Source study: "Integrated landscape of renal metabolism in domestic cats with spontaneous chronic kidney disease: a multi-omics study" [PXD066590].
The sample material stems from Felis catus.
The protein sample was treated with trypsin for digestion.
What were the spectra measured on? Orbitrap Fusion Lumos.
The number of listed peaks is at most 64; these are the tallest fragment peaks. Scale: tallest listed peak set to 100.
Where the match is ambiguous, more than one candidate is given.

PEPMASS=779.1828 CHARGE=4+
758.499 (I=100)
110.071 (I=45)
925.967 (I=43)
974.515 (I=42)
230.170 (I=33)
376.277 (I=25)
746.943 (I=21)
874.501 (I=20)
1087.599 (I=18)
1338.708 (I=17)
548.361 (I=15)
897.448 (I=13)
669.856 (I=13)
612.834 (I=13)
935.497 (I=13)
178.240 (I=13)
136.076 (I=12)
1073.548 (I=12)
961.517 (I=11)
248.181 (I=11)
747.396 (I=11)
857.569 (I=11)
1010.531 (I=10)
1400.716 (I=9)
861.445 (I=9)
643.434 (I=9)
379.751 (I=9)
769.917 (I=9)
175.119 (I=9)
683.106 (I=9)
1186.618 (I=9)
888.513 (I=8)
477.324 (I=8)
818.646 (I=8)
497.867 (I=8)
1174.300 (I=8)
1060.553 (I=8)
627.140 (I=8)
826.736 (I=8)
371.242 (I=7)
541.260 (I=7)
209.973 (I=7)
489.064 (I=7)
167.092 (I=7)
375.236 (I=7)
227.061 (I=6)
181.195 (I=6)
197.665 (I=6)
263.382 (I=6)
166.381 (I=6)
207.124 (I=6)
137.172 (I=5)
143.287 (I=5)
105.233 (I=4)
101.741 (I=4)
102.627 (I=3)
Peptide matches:
1) SDK(tmt)WIDIHNPATNEVIGHVPLATK(tmt), 99%
Modified residues: a TMT 6/10/11-plex tag on K3 and a TMT 6/10/11-plex tag on K24
Monoisotopic mass: 3112.7075 Da
Error: -1.7 ppm
Explained intensity: 57%
Bond coverage: 12 of 23
Neutral mass: 3112.702 Da
Ion assignments:
110.07 → imm(H)
230.17 → tag ion
371.24 → y5-NH3++
376.28 → y1
379.75 → y5++
477.32 → y2
548.36 → y3
612.83 → b8++
643.43 → y4-H2O
669.86 → b9++
758.50 → y5
857.57 → y6
861.45 → b13++
888.51 → y15++
925.97 → b14++
974.52 → b6
1060.55 → b17++
1087.60 → b7
1338.71 → b9